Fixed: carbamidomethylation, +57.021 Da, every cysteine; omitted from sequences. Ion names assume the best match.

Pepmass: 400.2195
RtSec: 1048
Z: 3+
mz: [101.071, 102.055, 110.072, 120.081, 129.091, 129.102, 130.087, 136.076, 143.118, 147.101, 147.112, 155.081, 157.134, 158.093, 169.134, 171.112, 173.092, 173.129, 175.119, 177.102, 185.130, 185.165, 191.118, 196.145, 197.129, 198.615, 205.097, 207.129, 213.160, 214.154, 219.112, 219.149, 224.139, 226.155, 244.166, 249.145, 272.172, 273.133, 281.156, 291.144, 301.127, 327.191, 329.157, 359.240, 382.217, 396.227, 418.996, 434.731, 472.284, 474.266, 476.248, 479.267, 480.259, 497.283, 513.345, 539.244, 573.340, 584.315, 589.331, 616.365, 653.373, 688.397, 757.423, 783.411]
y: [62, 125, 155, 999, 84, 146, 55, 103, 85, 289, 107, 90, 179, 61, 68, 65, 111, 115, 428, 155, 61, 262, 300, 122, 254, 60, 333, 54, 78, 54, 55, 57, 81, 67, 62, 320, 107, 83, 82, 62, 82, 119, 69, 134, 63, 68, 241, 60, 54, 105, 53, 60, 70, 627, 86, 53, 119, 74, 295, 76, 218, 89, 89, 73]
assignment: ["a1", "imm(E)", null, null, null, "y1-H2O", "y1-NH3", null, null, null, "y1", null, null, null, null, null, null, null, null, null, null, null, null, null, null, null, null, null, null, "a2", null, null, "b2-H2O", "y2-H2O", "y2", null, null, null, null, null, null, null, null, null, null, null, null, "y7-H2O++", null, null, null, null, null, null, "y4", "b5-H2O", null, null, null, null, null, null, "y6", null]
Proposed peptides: {"QLAEDELRPK": "90%"}
PTMs: none
Formula: C51H87N15O18
Monoisotopic mass: 1197.6354 Da
Error: +1.1 ppm
Bonds covered: 4 of 9
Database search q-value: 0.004
Protein match: Dynein regulatory complex subunit 7 (CHLRE_14g612700v5, A0A2K3CXC4)
Protein's organism: Chlamydomonas reinhardtii
Neutral mass: 1197.637 Da
Order not shown by the fragments: Q1-E4, D5-E6, L7-R8

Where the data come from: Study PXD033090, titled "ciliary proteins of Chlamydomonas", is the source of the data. Sample origin: Chlamydomonas reinhardtii. Sample details: strain: 21gr (CC-1690, mt+); genotype: wild type; material: cilia. Enzyme used for proteolysis: trypsin. Peptides were fragmented with HCD and the spectra were recorded on Q Exactive HF.